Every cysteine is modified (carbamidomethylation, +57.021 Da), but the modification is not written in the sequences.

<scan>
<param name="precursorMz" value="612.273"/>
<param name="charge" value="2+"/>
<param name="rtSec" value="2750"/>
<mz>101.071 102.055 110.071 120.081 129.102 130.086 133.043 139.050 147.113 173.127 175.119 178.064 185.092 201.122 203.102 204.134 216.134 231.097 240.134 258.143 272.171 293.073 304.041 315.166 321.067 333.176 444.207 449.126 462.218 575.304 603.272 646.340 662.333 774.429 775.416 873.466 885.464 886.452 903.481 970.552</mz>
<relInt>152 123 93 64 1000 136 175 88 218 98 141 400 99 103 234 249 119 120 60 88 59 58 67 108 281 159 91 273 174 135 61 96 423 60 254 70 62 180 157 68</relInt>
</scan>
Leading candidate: CCQISIEEGK - 0.99
Modified residues: only the fixed ones
Molecular formula: C48H82N14O19S2
Monoisotopic mass: 1222.5322 Da
Matched intensity: 71%
Bonds covered: 8 of 9
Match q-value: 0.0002
Peak assignments: y1-18 at 129.102, y6 at 662.333, b2 at 321.067, b3 at 449.126, y7 at 775.416, y2 at 204.134, y1 at 147.113, y8-17 at 886.452, a1 at 133.043, y4 at 462.218, y3 at 333.176, y8 at 903.481, immonium Q at 101.071, y1-17 at 130.086, y5 at 575.304, immonium E at 102.055, y3-18 at 315.166, internal IS at 201.122, internal IS-28 at 173.127, y4-18 at 444.207, y8-18 at 885.464, precursor-18^2+ at 603.272, a2 at 293.073

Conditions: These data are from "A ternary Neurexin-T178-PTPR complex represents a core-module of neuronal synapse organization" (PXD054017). Species in the dataset: Mus musculus and Rattus norvegicus. Sample conditions: material: brain membrane fraction; treatment: none (input membranes); method: Q Exactive HF-X, HCD top25. The digest was prepared with trypsin. Fragmentation | HCD.